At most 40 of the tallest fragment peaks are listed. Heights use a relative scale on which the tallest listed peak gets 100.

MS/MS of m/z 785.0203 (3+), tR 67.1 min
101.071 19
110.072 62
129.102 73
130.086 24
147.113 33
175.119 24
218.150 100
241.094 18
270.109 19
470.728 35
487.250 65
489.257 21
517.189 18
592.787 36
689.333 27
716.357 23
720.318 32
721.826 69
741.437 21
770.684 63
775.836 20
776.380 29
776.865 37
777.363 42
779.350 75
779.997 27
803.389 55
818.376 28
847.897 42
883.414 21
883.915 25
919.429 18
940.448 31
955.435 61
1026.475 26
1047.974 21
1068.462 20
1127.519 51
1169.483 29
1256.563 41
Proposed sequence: (+43.01)-SQEEAAHTSGQPFHSTGAPGDAK (confidence 0.99)
Modified residues: carbamylation on the N-terminus
Chemical formula: C97H145N31O38
Share of listed intensity explained: 58%
Bond coverage: 11 of 22
Protein match: Sickle tail protein homolog (KIAA1217, Q5T5P2)
Protein positions: 851-873
Organism: Homo sapiens
Neutral mass: 2352.039 Da
Marked peaks:
101.071 → immonium Q
110.072 → immonium H
129.102 → y1-H2O
130.086 → y1-NH3
147.113 → y1
218.150 → y2
241.094 → b2-H2O
270.109 → internal PGD
470.728 → y10++
487.250 → y5
517.189 → b4
592.787 → y12++
716.357 → y8
775.836 → b14++
779.350 → prec-NH3+++
803.389 → y9
847.897 → y17++
883.414 → y18++
883.915 → y18++ isotope
940.448 → y10
1047.974 → y21++
1068.462 → b21++
1169.483 → b11

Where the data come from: Origin (species): Homo sapiens. Sample details: material: cell line; strain: KURAMOCHI. enzyme=trypsin. Frag. method: HCD.